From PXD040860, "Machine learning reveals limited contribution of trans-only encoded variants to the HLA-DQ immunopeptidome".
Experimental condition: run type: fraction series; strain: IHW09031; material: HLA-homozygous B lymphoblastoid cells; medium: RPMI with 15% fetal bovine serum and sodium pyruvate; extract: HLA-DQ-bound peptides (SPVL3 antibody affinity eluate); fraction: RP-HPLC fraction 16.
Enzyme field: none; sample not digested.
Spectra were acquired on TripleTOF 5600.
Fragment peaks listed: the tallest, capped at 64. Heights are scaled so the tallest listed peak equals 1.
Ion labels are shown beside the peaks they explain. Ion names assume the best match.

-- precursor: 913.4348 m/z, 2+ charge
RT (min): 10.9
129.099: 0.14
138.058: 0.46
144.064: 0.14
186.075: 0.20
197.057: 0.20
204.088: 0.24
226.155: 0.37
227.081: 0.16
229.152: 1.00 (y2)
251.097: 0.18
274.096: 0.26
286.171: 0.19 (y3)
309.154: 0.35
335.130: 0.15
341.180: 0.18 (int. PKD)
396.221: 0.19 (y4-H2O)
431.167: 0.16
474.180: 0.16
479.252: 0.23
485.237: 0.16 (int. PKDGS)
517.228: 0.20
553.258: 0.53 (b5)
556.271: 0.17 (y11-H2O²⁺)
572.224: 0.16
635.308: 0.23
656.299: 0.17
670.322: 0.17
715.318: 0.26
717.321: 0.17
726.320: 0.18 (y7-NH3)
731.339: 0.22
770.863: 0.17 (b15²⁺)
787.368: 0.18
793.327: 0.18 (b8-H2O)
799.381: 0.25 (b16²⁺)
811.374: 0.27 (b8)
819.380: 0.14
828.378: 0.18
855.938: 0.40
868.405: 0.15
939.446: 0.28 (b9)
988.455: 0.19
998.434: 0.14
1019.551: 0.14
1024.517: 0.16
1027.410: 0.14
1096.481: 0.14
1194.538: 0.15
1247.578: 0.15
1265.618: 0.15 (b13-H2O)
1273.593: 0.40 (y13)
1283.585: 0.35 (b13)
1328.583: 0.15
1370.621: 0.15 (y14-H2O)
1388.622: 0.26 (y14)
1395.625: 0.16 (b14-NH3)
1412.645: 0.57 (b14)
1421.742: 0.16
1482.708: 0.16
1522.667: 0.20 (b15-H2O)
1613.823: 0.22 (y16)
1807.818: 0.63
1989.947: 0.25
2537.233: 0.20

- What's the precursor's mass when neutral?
  1824.855 Da, i.e. (m/z − 1.00728) × 2.

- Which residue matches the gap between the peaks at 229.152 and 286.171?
  The separation is 57.019, consistent with glycine (G) at residue mass 57.021.

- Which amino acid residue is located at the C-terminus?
  Leucine or isoleucine, i.e. L/I.

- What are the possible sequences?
  [Gln->pyro-Glu]-QTPKDGSNKSGAEEQGPI
Estimated probability: 0.99

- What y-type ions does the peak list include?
  y2, y3, y13, y14 and y16.

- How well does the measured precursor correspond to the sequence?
  The calculated value is m/z 913.4318, and the resulting error is +3.3 ppm.

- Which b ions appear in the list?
  b5, b8, b9, b13, b14, b15 and b16.

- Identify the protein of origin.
  Trans-Golgi network integral membrane protein 2 (TGOLN2, O43493), residues 215 to 232.